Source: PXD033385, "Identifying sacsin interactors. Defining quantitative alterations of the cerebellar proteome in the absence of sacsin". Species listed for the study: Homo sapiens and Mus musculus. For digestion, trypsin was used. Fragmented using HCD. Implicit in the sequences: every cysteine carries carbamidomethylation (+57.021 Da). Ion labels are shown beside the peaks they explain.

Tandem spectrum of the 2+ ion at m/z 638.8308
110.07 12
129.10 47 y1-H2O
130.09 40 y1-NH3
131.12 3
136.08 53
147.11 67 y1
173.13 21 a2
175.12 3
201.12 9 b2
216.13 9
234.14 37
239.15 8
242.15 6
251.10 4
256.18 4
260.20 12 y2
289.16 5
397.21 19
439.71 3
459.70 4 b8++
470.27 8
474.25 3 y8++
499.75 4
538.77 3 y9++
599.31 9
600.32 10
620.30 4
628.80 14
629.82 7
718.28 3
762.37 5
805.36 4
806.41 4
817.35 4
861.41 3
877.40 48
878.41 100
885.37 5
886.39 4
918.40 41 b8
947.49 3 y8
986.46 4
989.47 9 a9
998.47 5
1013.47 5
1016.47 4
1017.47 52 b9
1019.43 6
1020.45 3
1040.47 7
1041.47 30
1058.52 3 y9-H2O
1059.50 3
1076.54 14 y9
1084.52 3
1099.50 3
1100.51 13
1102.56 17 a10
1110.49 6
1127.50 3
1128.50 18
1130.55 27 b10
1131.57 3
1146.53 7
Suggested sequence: TVEMRDGEVIK 99%
PTMs: none
Molecular formula: C53H93N15O19S
Intensity explained: 41%
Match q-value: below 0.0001